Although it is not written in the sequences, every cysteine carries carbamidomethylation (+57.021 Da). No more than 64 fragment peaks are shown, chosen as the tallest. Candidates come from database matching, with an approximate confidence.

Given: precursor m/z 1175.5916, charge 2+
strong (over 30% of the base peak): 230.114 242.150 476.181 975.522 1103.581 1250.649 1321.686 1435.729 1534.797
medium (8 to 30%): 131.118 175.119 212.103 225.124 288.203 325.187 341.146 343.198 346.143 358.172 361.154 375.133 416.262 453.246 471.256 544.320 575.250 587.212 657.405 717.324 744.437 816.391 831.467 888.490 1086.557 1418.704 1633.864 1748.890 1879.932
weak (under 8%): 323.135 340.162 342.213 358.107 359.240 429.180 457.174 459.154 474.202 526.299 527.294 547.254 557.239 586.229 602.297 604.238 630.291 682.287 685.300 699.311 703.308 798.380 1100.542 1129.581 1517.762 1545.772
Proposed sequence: IQTQMDVVNAFQSGSSIQGALR
Conf.: confident
Calculated mass: 2349.1747 Da
Error: -2.6 ppm
Bond coverage: 20 of 21
Fragment ions: 1435.729: y14+, 1534.797: y15+, 1250.649: y12+, 975.522: y10+, 1321.686: y13+, 1103.581: y11+, 242.150: b2+, 230.114: internal QT, 476.181: internal TQMD, 888.490: y9+, 416.262: y4+, 175.119: y1+, 1748.890: y17+, 544.320: y5+, 1633.864: y16+, 343.198: b3+, 744.437: y7+, 1418.704: y14-NH3+, 375.133: internal QMD, 1879.932: y18+, 717.324: b6+, 288.203: y2+, 325.187: b3-H2O+, 358.172: internal QTQ, 346.143: internal MDV, 471.256: b4+, 1086.557: y11-NH3+, 453.246: b4-H2O+, 361.154: internal TQM, 225.124: b2-NH3+, 657.405: y6+, 212.103: internal QT-H2O, 831.467: y8+, 816.391: b7+, 474.202: internal QMDV, 602.297: b5+, 699.311: b6-H2O+, 340.162: internal QTQ-H2O, 798.380: b7-H2O+, 1517.762: y15-NH3+, 342.213: y3-NH3+, 1100.542: b10+, 527.294: y5-NH3+, 359.240: y3+

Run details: This sample is of Homo sapiens origin. Conditions of this sample: clinical group: histologically normal; time: adult; material: frontal cortex; extract: basic reversed-phase peptide fractionation; method: basic reversed-phase fractionation, LTQ Orbitrap Elite; fraction: 21. Fragmentation technique: HCD.